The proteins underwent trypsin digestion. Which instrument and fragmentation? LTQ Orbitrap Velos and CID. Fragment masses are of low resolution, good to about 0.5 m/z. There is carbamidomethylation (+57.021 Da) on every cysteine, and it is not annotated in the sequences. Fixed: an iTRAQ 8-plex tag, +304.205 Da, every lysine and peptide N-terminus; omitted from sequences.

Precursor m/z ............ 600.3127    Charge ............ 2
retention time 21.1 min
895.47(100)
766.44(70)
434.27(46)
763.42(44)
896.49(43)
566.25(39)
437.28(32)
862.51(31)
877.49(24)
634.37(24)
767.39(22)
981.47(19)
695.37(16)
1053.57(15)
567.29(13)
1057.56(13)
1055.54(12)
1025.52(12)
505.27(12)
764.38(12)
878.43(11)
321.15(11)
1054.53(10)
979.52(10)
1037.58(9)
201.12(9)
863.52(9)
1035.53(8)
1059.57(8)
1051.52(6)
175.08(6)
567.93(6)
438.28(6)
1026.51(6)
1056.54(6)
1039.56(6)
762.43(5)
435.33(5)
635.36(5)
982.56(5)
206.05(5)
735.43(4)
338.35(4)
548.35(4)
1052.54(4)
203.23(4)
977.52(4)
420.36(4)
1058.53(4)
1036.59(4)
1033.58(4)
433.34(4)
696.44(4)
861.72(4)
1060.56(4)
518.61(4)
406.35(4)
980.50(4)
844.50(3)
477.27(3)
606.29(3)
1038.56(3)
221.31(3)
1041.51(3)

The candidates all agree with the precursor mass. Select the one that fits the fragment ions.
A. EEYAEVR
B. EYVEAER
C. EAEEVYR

C, i.e. EAEEVYR. Tally of matched b and y ions: 4 for A, 6 for B and 12 for C.

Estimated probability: 0.99
Peak assignments: y1 (175.08), y2-NH3 (321.15), y2 (338.35), a1 (406.35), b1 (434.27), b1 isotope (435.33), y3 (437.28), y3 isotope (438.28), a2 (477.27), b2 (505.27), y4-H2O (548.35), y4 (566.25), y4 isotope (567.29), a3 (606.29), b3 (634.37), b3 isotope (635.36), y5 (695.37), y5 isotope (696.44), a4 (735.43), b4 (763.42), b4 isotope (764.38), y6 (766.44), y6 isotope (767.39), b5-H2O (844.50), b5 (862.51), b5 isotope (863.52), b6 (1025.52), b6 isotope (1026.51)